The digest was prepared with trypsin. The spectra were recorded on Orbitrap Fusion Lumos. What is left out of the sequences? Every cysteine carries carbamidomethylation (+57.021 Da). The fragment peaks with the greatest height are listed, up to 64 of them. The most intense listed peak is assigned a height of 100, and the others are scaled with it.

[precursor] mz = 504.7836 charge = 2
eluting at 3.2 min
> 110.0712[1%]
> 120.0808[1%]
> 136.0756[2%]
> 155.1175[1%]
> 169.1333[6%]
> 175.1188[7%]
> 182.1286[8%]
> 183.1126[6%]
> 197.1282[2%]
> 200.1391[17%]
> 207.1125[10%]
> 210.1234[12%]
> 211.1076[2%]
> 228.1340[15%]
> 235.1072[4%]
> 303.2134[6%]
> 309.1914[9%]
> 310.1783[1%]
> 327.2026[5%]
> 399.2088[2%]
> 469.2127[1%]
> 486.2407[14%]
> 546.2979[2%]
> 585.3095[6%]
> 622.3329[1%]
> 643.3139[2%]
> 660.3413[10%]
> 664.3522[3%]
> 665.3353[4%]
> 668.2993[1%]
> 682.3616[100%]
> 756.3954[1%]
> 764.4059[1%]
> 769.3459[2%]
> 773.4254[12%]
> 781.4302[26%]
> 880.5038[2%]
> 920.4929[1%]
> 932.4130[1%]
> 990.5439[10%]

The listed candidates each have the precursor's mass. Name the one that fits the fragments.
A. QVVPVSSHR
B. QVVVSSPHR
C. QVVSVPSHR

Option A.

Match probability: 99%
Interpreted peaks: imm H (110.0712) | internal VP-CO (169.1333) | y1 (175.1188) | internal VP (197.1282) | a2 (200.1391) | b2-H2O (210.1234) | b2-NH3 (211.1076) | b2 (228.1340) | b3-H2O (309.1914) | b3-NH3 (310.1783) | b3 (327.2026) | y3 (399.2088) | y4-NH3 (469.2127) | y4 (486.2407) | y5 (585.3095) | y6-H2O (664.3522) | y6-NH3 (665.3353) | y6 (682.3616) | y7-NH3 (764.4059) | y7 (781.4302) | y8 (880.5038)